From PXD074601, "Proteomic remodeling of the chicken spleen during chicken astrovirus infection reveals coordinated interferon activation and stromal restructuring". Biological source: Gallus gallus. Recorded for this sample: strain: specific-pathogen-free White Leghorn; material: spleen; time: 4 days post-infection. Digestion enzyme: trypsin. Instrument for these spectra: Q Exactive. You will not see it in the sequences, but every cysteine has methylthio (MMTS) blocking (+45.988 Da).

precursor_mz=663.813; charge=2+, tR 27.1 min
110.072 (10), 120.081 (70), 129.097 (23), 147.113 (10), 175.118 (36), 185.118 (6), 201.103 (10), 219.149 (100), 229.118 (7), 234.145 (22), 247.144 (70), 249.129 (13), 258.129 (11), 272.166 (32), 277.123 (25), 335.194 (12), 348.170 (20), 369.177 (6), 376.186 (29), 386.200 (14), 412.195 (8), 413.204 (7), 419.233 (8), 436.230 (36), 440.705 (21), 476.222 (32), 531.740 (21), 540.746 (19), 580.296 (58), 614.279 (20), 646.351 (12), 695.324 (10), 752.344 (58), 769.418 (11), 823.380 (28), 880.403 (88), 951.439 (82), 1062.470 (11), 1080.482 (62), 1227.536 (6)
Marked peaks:
- H immonium, 110.072
- F immonium, 120.081
- y1+, 175.118
- a2+, 219.149
- b2+, 247.144
- b3+, 376.186
- y8++, 412.195
- y9++, 440.705
- y10++, 476.222
- y11-H2O++, 531.740
- y11++, 540.746
- y5+, 580.296
- y12++, 614.279
- y6+, 695.324
- y7+, 752.344
- y8+, 823.380
- y9+, 880.403
- y10+, 951.439
- y11-H2O+, 1062.470
- y11+, 1080.482
Call: VFEAGAGDGHNPR 99%
Molecular formula: C56H83N19O19
Calculated mass: 1325.6113 Da
Source protein: Leucine--tRNA ligase, cytoplasmic (LARS, A0A8V0Z3U7)
Protein positions: 70-82
Taxon: Gallus gallus
Precursor neutral mass: 1325.611 Da